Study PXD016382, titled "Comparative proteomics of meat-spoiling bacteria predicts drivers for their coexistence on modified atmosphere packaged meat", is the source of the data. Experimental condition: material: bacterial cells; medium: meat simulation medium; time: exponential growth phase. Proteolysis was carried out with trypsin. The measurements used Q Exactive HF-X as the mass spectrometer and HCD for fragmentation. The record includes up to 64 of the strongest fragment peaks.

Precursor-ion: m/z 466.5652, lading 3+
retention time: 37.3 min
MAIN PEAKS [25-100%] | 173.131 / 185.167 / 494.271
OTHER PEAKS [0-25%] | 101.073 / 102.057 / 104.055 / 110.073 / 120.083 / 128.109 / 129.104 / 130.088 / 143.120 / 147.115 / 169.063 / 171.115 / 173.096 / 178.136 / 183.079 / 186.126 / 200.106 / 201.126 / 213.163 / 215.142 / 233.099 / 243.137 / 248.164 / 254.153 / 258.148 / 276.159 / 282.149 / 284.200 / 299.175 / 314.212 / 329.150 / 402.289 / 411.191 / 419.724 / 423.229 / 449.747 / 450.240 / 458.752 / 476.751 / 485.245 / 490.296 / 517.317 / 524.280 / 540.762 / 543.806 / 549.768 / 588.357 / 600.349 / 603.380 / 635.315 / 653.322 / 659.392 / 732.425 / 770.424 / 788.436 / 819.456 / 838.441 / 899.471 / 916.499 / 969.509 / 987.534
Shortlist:
#1 EGLEMGKETFEK | almost certain, 99%
Elemental formula: C60H96N14O22S; Theoretical neutral mass: 1396.6544 Da; Bonds covered: 8 of 11; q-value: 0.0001; From protein: Penicillin-binding protein (CKN69_01585, A0A7Z8D0D1); Species: Carnobacterium divergens
Fragment annotation:
| m/z | ion |
|---|---|
| 102.06 | a1 |
| 104.06 | M immonium |
| 120.08 | F immonium |
| 129.10 | y1-H2O |
| 130.09 | y1-NH3 |
| 147.12 | y1 |
| 169.06 | b2-H2O |
| 258.15 | y2-H2O |
| 276.16 | y2 |
| 282.15 | b3-H2O |
| 411.19 | b4-H2O |
| 419.72 | y7^2 |
| 423.23 | y3 |
| 485.25 | y8^2 |
| 524.28 | y4 |
| 540.76 | y9-H2O^2 |
| 549.77 | y9^2 |
| 635.32 | y5-H2O |
| 653.32 | y5 |
| 838.44 | y7 |
Probably co-isolated: SIIVAQEAADRVK [z=3] - b2 201.13, b3 314.21, y3 402.29, y4 517.32, y5 588.36, y6 659.39, y7 788.44, y8 916.50, y9 987.53